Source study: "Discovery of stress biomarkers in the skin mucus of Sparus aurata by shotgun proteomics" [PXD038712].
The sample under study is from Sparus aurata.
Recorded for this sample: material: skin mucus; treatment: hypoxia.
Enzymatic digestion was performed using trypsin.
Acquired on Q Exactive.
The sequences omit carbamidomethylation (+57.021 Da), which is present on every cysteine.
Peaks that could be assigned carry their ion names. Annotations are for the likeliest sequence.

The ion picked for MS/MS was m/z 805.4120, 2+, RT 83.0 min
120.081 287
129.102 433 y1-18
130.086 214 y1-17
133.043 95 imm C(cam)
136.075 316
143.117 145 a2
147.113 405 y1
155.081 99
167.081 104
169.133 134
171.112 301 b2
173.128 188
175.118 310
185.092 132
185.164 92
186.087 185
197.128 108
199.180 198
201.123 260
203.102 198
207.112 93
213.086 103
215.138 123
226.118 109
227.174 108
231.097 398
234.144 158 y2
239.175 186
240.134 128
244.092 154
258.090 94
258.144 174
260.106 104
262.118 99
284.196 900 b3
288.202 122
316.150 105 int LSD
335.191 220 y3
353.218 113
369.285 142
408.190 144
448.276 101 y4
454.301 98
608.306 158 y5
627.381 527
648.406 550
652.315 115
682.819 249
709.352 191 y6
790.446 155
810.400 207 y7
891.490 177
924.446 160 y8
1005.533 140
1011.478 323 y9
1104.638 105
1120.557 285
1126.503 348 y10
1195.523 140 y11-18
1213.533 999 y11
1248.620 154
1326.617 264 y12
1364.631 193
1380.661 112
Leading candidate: LGLLSDSNTTCLTSK
Match probability: 99%
Also possible: none
Modified residues: only the fixed ones
Chemical formula: C66H116N18O26S
Calculated mass: 1608.8029 Da
Precursor mass error: +4.1 ppm
Matched intensity: 43%
Cleavages seen: 13 of 14
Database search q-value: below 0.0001
Protein match: Mediator of RNA polymerase II transcription subunit 24 (MED24, A0A671W471)
Measured neutral mass: 1608.809 Da